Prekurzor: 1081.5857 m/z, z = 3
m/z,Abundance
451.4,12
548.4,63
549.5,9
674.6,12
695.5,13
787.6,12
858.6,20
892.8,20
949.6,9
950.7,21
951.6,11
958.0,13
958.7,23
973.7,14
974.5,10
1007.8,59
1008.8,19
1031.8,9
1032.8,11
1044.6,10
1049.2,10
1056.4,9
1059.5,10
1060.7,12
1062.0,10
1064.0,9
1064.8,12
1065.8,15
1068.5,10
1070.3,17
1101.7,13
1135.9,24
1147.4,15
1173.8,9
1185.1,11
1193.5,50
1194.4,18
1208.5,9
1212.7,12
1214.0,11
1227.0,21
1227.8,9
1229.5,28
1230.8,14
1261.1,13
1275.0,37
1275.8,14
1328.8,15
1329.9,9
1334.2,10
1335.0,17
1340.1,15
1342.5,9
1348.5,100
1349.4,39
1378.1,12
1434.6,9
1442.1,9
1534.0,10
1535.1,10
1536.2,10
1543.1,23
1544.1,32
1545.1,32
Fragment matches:
m/z 451.4: y1 +K[+304.2071]
m/z 548.4: y2 +P
m/z 695.5: y3 +F
m/z 858.6: y4 +Y
m/z 973.7: y5 +D
m/z 1101.7: y6 +Q
m/z 1328.8: y8 +VQ
m/z 1070.3: y15++
m/z 1147.4: y17++ +GP
m/z 1342.5: y20++ +NLY
m/z 1378.1: y21++ +A
m/z 1434.6: y22++ +I
m/z 674.6: b4
m/z 787.6: b5 +L
m/z 950.7: b6 +Y
m/z 892.8: b14++
m/z 1007.8: b16++ +MV
m/z 1135.9: b18++ +QQ
m/z 1193.5: b19++ +D
m/z 1275.0: b20++ +Y
m/z 1348.5: b21++ +F
m/z 1212.7: y7-NH3
m/z 549.5: y2 isotope
m/z 951.6: b6 isotope
m/z 974.5: y5 isotope
m/z 1329.9: y8 isotope
Proposed peptide: [+304.2071]-AIANLYGPLMALNHMVQQDYFPK[+304.2071]
Assignment confidence: very strong
Elemental formula: C137[13C]14H234N32[15N]4O38S2
Calculated monoisotopic mass: 3241.7277 Da
Precursor mass error: +2.3 ppm
Explained intensity: 52%
Protein: Ran GTPase-activating protein 1 (RANGAP1, P46060)
Protein positions: 531-553
Species: Homo sapiens
Residues the ladder does not order: G7-P8, L9-H14

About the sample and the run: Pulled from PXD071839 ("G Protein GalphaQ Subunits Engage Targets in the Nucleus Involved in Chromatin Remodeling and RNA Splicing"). In terms of species, the sample is from Homo sapiens. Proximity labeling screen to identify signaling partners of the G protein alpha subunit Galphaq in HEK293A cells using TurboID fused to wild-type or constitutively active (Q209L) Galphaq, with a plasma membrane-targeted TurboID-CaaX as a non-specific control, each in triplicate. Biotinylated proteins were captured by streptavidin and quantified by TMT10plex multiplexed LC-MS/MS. Conditions of this sample: strain: HEK293A; material: cells; extract: streptavidin pulldown of biotinylated proteins; multiplexed conditions: Galphaq(Q209L)-TurboID, Galphaq(wild type)-TurboID, TurboID-CaaX control. The enzyme used for digestion was trypsin. MS instrument: Orbitrap Fusion | fragmentation: CID. Fragment masses are of low resolution, good to about 0.5 m/z.